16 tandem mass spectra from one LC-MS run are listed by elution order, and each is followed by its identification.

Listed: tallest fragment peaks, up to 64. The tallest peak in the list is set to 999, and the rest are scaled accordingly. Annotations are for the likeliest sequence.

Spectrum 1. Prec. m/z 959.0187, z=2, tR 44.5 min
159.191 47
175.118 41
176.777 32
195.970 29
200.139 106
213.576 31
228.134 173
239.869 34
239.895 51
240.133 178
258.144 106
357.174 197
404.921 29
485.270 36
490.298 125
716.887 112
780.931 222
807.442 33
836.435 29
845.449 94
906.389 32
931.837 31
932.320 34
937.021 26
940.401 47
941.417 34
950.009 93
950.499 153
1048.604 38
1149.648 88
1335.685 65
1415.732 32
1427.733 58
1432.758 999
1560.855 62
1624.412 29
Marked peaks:
175.118 → y1 +R
490.298 → y4 +TTI
1048.604 → y9
1149.648 → y10 +T
1432.758 → y13 +PGE
716.887 → y13^2+
1560.855 → y14 +K
780.931 → y14^2+
845.449 → y15^2+ +E
228.134 → b2 +NI
357.174 → b3 +E
485.270 → b4 +K
1427.733 → b13
1415.732 → y13-NH3
200.139 → a2
950.009 → prec-H2O^2+
950.499 → prec-NH3^2+
240.133 → internal-EK-H2O
258.144 → internal-EK
Interpretation: NIEKPGETTTLKDTTIR
Match probability: 0.90
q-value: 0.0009 | Residues whose order the peaks leave open: N1-I2, P5-E7, T9-D13, T14-I16

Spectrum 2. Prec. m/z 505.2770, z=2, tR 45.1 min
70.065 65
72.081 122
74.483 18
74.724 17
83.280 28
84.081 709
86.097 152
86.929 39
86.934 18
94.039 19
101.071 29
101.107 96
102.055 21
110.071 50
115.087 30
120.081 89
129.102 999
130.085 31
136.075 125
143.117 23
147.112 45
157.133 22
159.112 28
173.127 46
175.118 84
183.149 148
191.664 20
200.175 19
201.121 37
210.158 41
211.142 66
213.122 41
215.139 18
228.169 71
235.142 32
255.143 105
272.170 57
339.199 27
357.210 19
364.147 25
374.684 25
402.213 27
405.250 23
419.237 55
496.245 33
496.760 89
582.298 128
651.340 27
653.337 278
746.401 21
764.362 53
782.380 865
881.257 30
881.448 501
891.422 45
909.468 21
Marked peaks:
175.118 → y1 +R
272.170 → y2 +P
419.237 → y3 +F
582.298 → y4 +Y
653.337 → y5 +A
782.380 → y6 +E
881.448 → y7 +V
228.169 → b2 +KV
357.210 → b3 +E
255.143 → y2-NH3
402.213 → y3-NH3
764.362 → y6-H2O
210.158 → b2-H2O
211.142 → b2-NH3
339.199 → b3-H2O
101.107 → a1
200.175 → a2
496.760 → prec-NH3^2+
364.147 → internal-EAY
70.065 → immonium P
72.081 → immonium V
84.081 → immonium K-NH3
102.055 → immonium E
120.081 → immonium F
136.075 → immonium Y
Interpretation: KVEAYFPR
Match probability: 0.99
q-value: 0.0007 | Residues whose order the peaks leave open: none

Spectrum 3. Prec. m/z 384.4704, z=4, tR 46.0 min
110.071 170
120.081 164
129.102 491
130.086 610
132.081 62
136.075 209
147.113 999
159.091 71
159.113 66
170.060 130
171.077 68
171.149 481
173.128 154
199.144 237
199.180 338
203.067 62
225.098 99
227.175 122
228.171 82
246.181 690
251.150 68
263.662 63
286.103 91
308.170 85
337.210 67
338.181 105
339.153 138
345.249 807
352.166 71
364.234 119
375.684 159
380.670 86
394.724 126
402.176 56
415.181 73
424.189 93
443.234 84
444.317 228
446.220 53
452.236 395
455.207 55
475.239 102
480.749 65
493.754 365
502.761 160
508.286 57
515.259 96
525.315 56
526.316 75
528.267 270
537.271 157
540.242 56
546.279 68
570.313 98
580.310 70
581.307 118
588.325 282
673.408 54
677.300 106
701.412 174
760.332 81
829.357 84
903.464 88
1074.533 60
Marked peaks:
147.113 → y1 +K
246.181 → y2 +V
345.249 → y3 +V
173.128 → y3^2+
444.317 → y4 +V
227.175 → b2 +LL
364.234 → b3 +H
588.325 → b5 +SH
701.412 → b6 +I
394.724 → b7^2+ +S
903.464 → b8 +D
452.236 → b8^2+
502.761 → b9^2+ +T
546.279 → b10^2+ +S
129.102 → y1-H2O
130.086 → y1-NH3
228.171 → y2-H2O
570.313 → b5-H2O
443.234 → b8-H2O^2+
493.754 → b9-H2O^2+
537.271 → b10-H2O^2+
199.180 → a2
171.149 → internal-VV-CO
199.144 → internal-VV
203.067 → internal-SD
225.098 → internal-HS
251.150 → internal-LH
338.181 → internal-LHS
475.239 → internal-LHSH
110.071 → immonium H
Interpretation: LLHSHISDTSVVVK
Match probability: 0.99
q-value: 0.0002 | Residues whose order the peaks leave open: S4-H5

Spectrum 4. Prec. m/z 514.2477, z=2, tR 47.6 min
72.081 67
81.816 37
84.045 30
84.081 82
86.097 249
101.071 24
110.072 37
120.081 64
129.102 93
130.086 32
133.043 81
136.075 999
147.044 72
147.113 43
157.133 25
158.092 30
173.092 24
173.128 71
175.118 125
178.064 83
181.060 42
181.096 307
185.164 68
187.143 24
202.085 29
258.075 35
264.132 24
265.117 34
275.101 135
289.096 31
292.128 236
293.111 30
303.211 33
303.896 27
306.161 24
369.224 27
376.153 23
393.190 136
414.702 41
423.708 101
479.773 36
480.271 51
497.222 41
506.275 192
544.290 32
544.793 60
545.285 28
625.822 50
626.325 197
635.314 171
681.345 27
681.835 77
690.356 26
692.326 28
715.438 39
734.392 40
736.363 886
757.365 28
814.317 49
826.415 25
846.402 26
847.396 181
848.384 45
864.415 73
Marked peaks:
175.118 → y1 +R
306.161 → y2 +M
393.190 → y3 +S
506.275 → y4 +L
736.363 → y6 +TE
864.415 → y7 +Q
292.128 → b2 +YQ
158.092 → y1-NH3
846.402 → y7-H2O
847.396 → y7-NH3
423.708 → y7-H2O^2+
275.101 → b2-NH3
376.153 → b3-NH3
264.132 → a2
84.045 → immonium E-H2O
86.097 → immonium L/I
101.071 → immonium Q
136.075 → immonium Y
Interpretation: YQTELSMR
Match probability: 0.99
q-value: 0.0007 | Residues whose order the peaks leave open: T3-E4

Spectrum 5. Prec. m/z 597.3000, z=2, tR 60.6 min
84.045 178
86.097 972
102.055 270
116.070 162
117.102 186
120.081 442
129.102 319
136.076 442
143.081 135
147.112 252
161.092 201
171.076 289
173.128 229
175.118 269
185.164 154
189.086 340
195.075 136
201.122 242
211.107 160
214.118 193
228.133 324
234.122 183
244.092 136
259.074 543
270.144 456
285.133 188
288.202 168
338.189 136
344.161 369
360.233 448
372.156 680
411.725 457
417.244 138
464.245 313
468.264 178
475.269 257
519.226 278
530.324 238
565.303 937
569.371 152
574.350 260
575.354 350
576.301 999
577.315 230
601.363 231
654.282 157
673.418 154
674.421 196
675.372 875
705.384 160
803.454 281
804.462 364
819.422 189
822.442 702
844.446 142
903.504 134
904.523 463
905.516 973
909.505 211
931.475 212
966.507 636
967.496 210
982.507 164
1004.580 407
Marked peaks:
175.118 → y1 +R
360.233 → y3 +KG
475.269 → y4 +D
576.301 → y5 +T
675.372 → y6 +V
338.189 → y6^2+
822.442 → y7 +F
411.725 → y7^2+
468.264 → y8^2+ +I
259.074 → b2 +(-17.03)-QM(+15.99)
372.156 → b3 +I
519.226 → b4 +F
195.075 → b2-CH4SO
84.045 → a1
344.161 → a3
565.303 → prec-CH4SO^2+
86.097 → immonium L/I
120.081 → immonium F
Interpretation: (-17.03)-QM(+15.99)IFVTDKGR
Match probability: 0.90
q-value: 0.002 | Residues whose order the peaks leave open: Q1-M2, K8-G9

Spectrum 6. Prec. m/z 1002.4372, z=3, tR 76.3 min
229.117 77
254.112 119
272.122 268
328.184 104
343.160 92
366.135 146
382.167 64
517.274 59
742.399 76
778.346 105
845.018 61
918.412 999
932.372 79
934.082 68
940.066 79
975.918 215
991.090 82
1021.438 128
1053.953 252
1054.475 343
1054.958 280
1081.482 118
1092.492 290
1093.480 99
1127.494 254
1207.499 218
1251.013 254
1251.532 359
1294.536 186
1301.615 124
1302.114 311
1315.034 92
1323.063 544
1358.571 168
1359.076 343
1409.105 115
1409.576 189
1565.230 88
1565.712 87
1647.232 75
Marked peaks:
778.346 → y7
1021.438 → y9 +GW
1092.492 → y10 +A
1207.499 → y11 +D
918.412 → y16^2+
975.918 → y17^2+ +D
1053.953 → y19^2+ +GV
1127.494 → y20^2+ +F
1251.013 → y22^2+ +SC(+57.02)
1294.536 → y23^2+ +S
1323.063 → y24^2+ +G
1358.571 → y25^2+ +A
1409.105 → y26^2+ +T
272.122 → b3-H2O
343.160 → b4-H2O
229.117 → internal-EV
1359.076 → y25^2+ M+1
Interpretation: STTAGSSC(+57.02)FGVDPNRNFDAGWC(+57.02)EVGASR
Match probability: 0.90
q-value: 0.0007 | Residues whose order the peaks leave open: S1-T2, S7-C8, G10-V11, P13-F17, G20-W21, C22-R28

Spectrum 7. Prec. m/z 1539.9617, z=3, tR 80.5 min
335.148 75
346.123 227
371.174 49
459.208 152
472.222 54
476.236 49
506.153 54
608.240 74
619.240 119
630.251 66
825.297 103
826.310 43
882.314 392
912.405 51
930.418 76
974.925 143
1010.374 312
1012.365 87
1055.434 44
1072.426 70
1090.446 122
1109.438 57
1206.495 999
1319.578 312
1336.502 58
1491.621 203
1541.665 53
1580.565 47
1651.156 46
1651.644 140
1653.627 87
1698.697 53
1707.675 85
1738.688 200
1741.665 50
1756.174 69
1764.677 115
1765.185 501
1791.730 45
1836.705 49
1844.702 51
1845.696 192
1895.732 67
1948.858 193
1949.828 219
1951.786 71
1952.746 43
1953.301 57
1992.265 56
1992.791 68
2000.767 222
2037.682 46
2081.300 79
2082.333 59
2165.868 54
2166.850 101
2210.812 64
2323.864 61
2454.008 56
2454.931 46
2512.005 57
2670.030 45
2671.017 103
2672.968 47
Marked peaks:
335.148 → y2 +C(+57.02)R
608.240 → y5 +GSE
825.297 → y7 +GC(+57.02)
882.314 → y8 +G
1010.374 → y9 +Q
1109.438 → y10 +V
1206.495 → y11 +P
1319.578 → y12 +L
1491.621 → y14 +GD
1651.644 → y15 +C(+57.02)
1738.688 → y16 +S
974.925 → y18^2+ +PL
2165.868 → y20 +GC(+57.02)
1764.677 → y31^2+
1844.702 → y32^2+ +C(+57.02)
1951.786 → y34^2+ +LT
346.123 → b3 +SEE
459.208 → b4 +L
619.240 → b5 +C(+57.02)
930.418 → b8 +PLT
1090.446 → b9 +C(+57.02)
2670.030 → b22
1707.675 → y30-NH3^2+
1756.174 → y31-NH3^2+
912.405 → b8-H2O
1072.426 → b9-H2O
371.174 → internal-LC(+57.02)P
472.222 → internal-C(+57.02)PLT
630.251 → internal-PLSC(+57.02)GD
2671.017 → b22 M+1
Interpretation: SEELC(+57.02)PLTC(+57.02)PPNSHYEQC(+57.02)SYGC(+57.02)PLSC(+57.02)GDLPVQGGC(+57.02)GSEC(+57.02)R
Match probability: 0.90
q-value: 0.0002 | Residues whose order the peaks leave open: S1-E3, L7-T8, P10-Y20, G21-C22, P23-L24, G27-D28, G34-C35, G36-E38, C39-R40

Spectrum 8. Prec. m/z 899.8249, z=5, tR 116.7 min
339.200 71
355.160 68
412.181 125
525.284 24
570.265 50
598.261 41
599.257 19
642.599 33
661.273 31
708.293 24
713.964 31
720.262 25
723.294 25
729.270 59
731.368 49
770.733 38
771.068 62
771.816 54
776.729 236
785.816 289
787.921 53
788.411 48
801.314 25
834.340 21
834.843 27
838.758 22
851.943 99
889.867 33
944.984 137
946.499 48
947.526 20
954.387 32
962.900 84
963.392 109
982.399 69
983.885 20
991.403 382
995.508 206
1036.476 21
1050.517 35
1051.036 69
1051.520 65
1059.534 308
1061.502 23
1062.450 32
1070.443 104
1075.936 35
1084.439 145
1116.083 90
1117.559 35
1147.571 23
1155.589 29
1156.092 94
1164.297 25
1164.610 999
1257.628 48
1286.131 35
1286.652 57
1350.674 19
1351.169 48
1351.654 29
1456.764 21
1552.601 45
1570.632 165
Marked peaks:
731.368 → y12^2+
787.921 → y13^2+ +L
851.943 → y14^2+ +Q
944.984 → y15^2+ +W
995.508 → y16^2+ +T
1059.534 → y17^2+ +Q
1116.083 → y18^2+ +I
1164.610 → y19^2+ +P
776.729 → y19^3+
1257.628 → y20^2+ +W
838.758 → y20^3+
1350.674 → y22^2+ +EG
801.314 → b7
729.270 → b14^2+
1570.632 → b15 +L
785.816 → b15^2+
834.340 → b16^2+ +P
599.257 → b17^3+ +Q
962.900 → b18^2+ +E
991.403 → b19^2+ +G
661.273 → b19^3+
1084.439 → b20^2+ +W
723.294 → b20^3+
525.284 → y4-NH3
1050.517 → y17-H2O^2+
1051.036 → y17-NH3^2+
1155.589 → y19-H2O^2+
1156.092 → y19-NH3^2+
720.262 → b14-H2O^2+
1552.601 → b15-H2O
889.867 → b17-NH3^2+
954.387 → b18-NH3^2+
982.399 → b19-H2O^2+
1075.936 → b20-NH3^2+
339.200 → internal-LPQ
355.160 → internal-PQE
412.181 → internal-PQEG
598.261 → internal-PQEGW
834.843 → b16^2+ M+1
1351.169 → y22^2+ M+1
Interpretation: EDAGHYQC(+57.02)GAHSSGLPQEGWPIQTWQLFVNEESTIPNRR
Match probability: 0.90
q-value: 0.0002 | Residues whose order the peaks leave open: E1-Q7, C8-G14, F28-R39

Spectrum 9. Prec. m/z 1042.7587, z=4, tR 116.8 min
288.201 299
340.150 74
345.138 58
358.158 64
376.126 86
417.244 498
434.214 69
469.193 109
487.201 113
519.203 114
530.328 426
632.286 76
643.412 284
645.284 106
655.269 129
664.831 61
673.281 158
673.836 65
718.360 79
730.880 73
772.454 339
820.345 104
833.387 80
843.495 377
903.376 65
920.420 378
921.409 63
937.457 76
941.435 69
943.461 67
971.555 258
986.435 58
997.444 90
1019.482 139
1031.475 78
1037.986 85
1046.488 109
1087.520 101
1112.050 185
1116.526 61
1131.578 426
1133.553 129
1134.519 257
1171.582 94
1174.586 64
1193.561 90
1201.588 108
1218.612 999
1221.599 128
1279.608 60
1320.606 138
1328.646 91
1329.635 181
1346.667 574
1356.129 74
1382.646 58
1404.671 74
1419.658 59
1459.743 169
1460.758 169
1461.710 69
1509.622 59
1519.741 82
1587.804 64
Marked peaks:
288.201 → y2 +LR
417.244 → y3 +E
530.328 → y4 +I
643.412 → y5 +I
772.454 → y6 +E
843.495 → y7 +A
971.555 → y8 +Q
1131.578 → y9 +C(+57.02)
1218.612 → y10 +S
1346.667 → y11 +Q
673.836 → y11^2+
1459.743 → y12 +L
1587.804 → y13 +Q
358.158 → b3 +EVE
487.201 → b4 +E
673.281 → b5 +W
820.345 → b6 +F
1509.622 → b12
1046.488 → b17^2+
1201.588 → y10-NH3
1328.646 → y11-H2O
1329.635 → y11-NH3
664.831 → y11-H2O^2+
937.457 → y16-NH3^2+
340.150 → b3-H2O
469.193 → b4-H2O
655.269 → b5-H2O
903.376 → b7-H2O
1037.986 → b17-NH3^2+
1087.520 → b18-NH3^2+
645.284 → a5
345.138 → internal-SEQ
376.126 → internal-QSC(+57.02)
1460.758 → y12 M+1
Interpretation: EVEEWFTTQTEELNKQVVSSSEQLQSC(+57.02)QAEIIELR
Match probability: 0.99
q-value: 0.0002 | Residues whose order the peaks leave open: E1-E3, T7-E12, L13-V17, V18-E22, L34-R35

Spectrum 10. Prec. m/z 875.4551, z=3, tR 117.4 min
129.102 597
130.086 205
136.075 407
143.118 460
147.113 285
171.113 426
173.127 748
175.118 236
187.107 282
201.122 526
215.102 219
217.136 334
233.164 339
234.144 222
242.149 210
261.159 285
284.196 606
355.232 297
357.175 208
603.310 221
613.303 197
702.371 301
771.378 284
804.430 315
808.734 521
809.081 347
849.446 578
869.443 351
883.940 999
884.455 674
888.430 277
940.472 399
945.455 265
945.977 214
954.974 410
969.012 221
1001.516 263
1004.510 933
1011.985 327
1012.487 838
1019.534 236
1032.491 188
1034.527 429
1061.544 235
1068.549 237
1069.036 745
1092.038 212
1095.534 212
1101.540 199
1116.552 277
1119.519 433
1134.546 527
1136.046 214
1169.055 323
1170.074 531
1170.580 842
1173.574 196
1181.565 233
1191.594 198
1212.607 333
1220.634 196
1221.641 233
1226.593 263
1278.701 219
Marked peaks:
147.113 → y1 +K
234.144 → y2 +S
804.430 → y8
883.940 → y16^2+
969.012 → y18^2+ +GI
1034.527 → y19^2+ +M
1092.038 → y20^2+ +D
1212.607 → y22^2+ +LQ
201.122 → b2 +SI
1101.540 → b10
129.102 → y1-H2O
130.086 → y1-NH3
173.127 → a2
869.443 → prec-H2O^3+
Interpretation: SILQDMGIKDVFDETKADLTGISK
Match probability: 0.90
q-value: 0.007 | Residues whose order the peaks leave open: S1-I2, L3-Q4, G7-I8, K9-D10, V11-K16, A17-I22

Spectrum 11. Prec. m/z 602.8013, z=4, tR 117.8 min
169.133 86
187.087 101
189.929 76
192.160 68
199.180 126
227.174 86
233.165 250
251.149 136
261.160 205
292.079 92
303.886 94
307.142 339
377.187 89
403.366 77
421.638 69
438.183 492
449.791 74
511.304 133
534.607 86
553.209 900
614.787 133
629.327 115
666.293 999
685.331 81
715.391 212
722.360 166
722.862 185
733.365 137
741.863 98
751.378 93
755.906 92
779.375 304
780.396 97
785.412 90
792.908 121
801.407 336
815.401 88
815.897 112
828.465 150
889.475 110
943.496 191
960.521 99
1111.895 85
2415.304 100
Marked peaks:
307.142 → y2 +C(+57.02)K
438.183 → y3 +M
553.209 → y4 +D
666.293 → y5 +L
779.375 → y6 +L
261.160 → b2 +FI
511.304 → b4 +IH
715.391 → b6 +GF
828.465 → b7 +I
943.496 → b8 +D
629.327 → b11^2+ +KGE
722.360 → b13^2+ +EG
815.401 → b14^2+ +W
685.331 → b12-NH3^2+
233.165 → a2
199.180 → internal-II-CO
227.174 → internal-II
251.149 → internal-IH
292.079 → internal-MC(+57.02)
722.862 → b13^2+ M+1
815.897 → b14^2+ M+1
Interpretation: FIIHGFIDKGEEGWLLDMC(+57.02)K
Match probability: 0.99
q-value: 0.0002 | Residues whose order the peaks leave open: F1-I2, I3-H4, G5-F6, K9-E11, E12-G13, C19-K20

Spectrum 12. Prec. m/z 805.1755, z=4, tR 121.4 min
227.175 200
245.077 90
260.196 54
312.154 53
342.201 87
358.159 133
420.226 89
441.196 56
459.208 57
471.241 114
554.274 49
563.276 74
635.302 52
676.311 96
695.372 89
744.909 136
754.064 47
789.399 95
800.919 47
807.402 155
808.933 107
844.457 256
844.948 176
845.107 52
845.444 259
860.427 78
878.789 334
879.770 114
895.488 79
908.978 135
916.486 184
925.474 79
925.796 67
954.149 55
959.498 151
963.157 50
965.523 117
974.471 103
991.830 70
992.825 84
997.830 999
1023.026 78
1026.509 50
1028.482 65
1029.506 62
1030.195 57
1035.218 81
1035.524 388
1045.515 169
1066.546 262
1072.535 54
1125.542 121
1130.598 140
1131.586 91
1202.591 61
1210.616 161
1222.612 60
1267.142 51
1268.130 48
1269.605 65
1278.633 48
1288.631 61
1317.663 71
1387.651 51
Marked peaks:
260.196 → y2 +LK
420.226 → y3 +C(+57.02)
695.372 → y11^2+
744.909 → y12^2+ +V
808.933 → y13^2+ +Q
844.457 → y14^2+ +A
908.978 → y15^2+ +E
965.523 → y16^2+ +L
1066.546 → y18^2+ +SD
1130.598 → y19^2+ +K
754.064 → y19^3+
1210.616 → y20^2+ +C(+57.02)
807.402 → y20^3+
1267.142 → y21^2+ +L
845.107 → y21^3+
1317.663 → y22^2+ +T
878.789 → y22^3+
916.486 → y23^3+ +L
959.498 → y24^3+ +E
997.830 → y25^3+ +D
1035.524 → y26^3+ +L
227.175 → b2 +IL
342.201 → b3 +D
471.241 → b4 +E
1288.631 → b11
1023.026 → b18^2+
800.919 → prec-NH3^4+
245.077 → internal-DE
358.159 → internal-LDE
459.208 → internal-DELT
Interpretation: ILDELTLC(+57.02)KSDLEAQVESLREELLC(+57.02)LK
Match probability: 0.99
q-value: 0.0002 | Residues whose order the peaks leave open: S10-D11, E17-S18, L19-L24, L26-K27

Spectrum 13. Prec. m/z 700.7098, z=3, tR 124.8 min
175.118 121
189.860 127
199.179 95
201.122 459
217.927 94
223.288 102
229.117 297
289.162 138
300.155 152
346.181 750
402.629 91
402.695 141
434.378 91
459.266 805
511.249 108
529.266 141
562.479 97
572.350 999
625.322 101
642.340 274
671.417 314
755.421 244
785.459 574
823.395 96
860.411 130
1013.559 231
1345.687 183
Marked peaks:
175.118 → y1 +R
289.162 → y3 +GG
346.181 → y4 +G
459.266 → y5 +L
572.350 → y6 +I
671.417 → y7 +V
785.459 → y8 +N
1013.559 → y10 +DI
1345.687 → y13 +SNM
229.117 → b2 +DI
300.155 → b3 +A
529.266 → b5 +TQ
642.340 → b6 +L
755.421 → b7 +I
511.249 → b5-H2O
625.322 → b6-NH3
201.122 → a2
Interpretation: DIATQLISNMDINVILGGGR
Match probability: 0.99
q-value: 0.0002 | Residues whose order the peaks leave open: D1-I2, T4-Q5, S8-M10, D11-I12

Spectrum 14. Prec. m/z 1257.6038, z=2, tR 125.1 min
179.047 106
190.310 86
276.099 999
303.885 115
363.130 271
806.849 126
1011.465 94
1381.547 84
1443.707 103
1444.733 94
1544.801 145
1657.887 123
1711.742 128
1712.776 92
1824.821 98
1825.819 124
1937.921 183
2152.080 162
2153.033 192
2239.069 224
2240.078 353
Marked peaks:
179.047 → y1 +C(+57.02)
276.099 → y2 +P
363.130 → y3 +S
806.849 → b13^2+
1711.742 → b14 +V
1824.821 → b15 +L
1937.921 → b16 +L
2152.080 → b18 +TL
2239.069 → b19 +S
1011.465 → b17-NH3^2+
1825.819 → b15 M+1
2240.078 → b19 M+1
Interpretation: VFNFC(+57.02)SQETVREDVLLTLSPC(+57.02)
Match probability: 0.90
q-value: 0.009 | Residues whose order the peaks leave open: V1-D13, T17-L18

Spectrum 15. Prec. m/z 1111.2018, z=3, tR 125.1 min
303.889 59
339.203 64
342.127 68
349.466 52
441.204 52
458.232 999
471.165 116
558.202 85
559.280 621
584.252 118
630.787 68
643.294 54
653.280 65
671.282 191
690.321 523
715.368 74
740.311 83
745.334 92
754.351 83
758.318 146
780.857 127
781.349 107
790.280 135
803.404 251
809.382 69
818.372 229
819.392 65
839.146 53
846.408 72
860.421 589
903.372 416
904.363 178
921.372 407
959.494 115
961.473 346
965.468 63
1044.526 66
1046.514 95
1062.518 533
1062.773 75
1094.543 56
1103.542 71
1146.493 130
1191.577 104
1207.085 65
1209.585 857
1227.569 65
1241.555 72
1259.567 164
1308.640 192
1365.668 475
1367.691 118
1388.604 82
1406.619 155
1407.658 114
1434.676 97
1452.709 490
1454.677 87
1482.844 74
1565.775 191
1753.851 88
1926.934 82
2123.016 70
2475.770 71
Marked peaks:
458.232 → y4
559.280 → y5 +T
690.321 → y6 +M
803.404 → y7 +I
860.421 → y8 +G
961.473 → y9 +T
1062.518 → y10 +T
1209.585 → y11 +F
1308.640 → y12 +V
1365.668 → y13 +G
1452.709 → y14 +S
1565.775 → y15 +L
1753.851 → y17 +GM
558.202 → b5
671.282 → b6 +L
758.318 → b7 +S
921.372 → b8 +Y
1146.493 → b10 +PQ
1259.567 → b11 +L
1406.619 → b12 +F
2123.016 → b20
441.204 → y4-NH3
1191.577 → y11-H2O
1434.676 → y14-H2O
653.280 → b6-H2O
740.311 → b7-H2O
903.372 → b8-H2O
1241.555 → b11-H2O
643.294 → a6
339.203 → internal-PQL
342.127 → internal-PED
584.252 → internal-PEDEL
Interpretation: SPEDELSYPQLFTAGMLSGVFTTGIMTPGER
Match probability: 0.99
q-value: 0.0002 | Residues whose order the peaks leave open: S1-E5, P9-Q10, T13-A14, G15-M16, P28-R31

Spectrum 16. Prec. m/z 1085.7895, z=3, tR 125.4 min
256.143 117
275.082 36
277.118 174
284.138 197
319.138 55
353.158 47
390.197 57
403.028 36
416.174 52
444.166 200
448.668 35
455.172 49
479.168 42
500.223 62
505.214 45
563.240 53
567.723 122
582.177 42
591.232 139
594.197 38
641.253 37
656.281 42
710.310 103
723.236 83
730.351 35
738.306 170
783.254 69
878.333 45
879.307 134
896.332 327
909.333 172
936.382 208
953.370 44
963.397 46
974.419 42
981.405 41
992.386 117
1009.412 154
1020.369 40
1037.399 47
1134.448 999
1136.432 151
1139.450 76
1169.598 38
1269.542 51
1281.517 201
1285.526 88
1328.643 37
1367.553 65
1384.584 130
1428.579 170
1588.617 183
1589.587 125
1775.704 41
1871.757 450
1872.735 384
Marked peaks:
319.138 → y2 +HY
479.168 → y3 +C(+57.02)
594.197 → y4 +D
723.236 → y5 +E
909.333 → y7 +SV
455.172 → y7^2+
1037.399 → y8 +Q
1134.448 → y9 +P
567.723 → y9^2+
1281.517 → y10 +F
641.253 → y10^2+
1428.579 → y11 +F
1588.617 → y12 +C(+57.02)
1871.757 → y14 +PW
936.382 → y14^2+
275.082 → b2 +NC(+57.02)
582.177 → b4 +C(+57.02)F
783.254 → b6 +SN
896.332 → b7 +L
1009.412 → b8 +I
1285.526 → b10 +FE
1384.584 → b11 +V
1020.369 → y8-NH3
878.333 → b7-H2O
879.307 → b7-NH3
992.386 → b8-NH3
1139.450 → b9-NH3
1367.553 → b11-NH3
256.143 → internal-PW-CO
277.118 → internal-FE
284.138 → internal-PW
444.166 → internal-PWC(+57.02)
591.232 → internal-PWC(+57.02)F
656.281 → internal-PQSVED
738.306 → internal-PWC(+57.02)FF
Interpretation: NC(+57.02)C(+57.02)FSNLIFEVPWC(+57.02)FFPQSVEDC(+57.02)HY
Match probability: 0.99
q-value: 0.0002 | Residues whose order the peaks leave open: N1-C2, C3-F4, S5-N6, F9-E10, P12-W13, S19-V20, H24-Y25

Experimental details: Experimental condition: strain: C57BL/6J; material: feces; treatment: 20% casein protein diet. Digestion: trypsin. Data were collected with HCD fragmentation on Q Exactive HF.